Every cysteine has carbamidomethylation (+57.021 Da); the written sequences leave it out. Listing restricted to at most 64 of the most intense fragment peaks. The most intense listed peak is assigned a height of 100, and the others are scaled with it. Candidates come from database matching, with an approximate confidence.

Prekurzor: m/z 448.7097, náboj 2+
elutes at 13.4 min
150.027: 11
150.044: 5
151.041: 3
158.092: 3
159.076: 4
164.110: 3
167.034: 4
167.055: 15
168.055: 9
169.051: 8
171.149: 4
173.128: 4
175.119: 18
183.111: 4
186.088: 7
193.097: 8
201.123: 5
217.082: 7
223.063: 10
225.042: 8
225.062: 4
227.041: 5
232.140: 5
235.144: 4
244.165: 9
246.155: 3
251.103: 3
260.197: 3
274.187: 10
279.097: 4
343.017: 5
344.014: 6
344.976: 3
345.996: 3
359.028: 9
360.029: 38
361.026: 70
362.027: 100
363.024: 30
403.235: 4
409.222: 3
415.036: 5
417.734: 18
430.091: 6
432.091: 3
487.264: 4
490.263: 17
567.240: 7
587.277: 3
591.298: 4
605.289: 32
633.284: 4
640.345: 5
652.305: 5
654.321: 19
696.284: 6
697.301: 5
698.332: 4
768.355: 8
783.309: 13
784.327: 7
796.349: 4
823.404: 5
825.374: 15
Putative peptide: AGYDSEVR, 99%
Mods: none | Formula: C37H57N11O15 | Monoisotopic mass: 895.4036 Da | Mass error: +1.4 ppm | Measured neutral mass: 895.405 Da | Residues the ladder does not order: none
Interpreted peaks:
m/z 158.092: y1-NH3
m/z 175.119: y1
m/z 274.187: y2
m/z 403.235: y3
m/z 490.263: y4
m/z 587.277: y5-H2O
m/z 605.289: y5
m/z 768.355: y6
m/z 825.374: y7

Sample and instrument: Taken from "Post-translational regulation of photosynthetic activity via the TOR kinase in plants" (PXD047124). Organism: Nicotiana benthamiana. The study asks how TOR kinase regulates the chloroplast ppGpp synthase RSH3. Proteomic runs in Nicotiana benthamiana leaves test proximity labelling of proteins by TurboID-LST8 against a TurboID-YFP control (with or without co-expressed RSH3-GFP, 30 min or 2 h biotin). They also map phosphosites on immunoprecipitated RSH3 N-terminal region-GFP after TOR inhibition with AZD-8055 or a mock control. Experimental condition: material: leaf; treatment: biotin labelling; time: 30 min; extract: streptavidin enrichment of biotinylated proteins. Digest: trypsin. MS2 spectra: HCD, acquired on Q Exactive.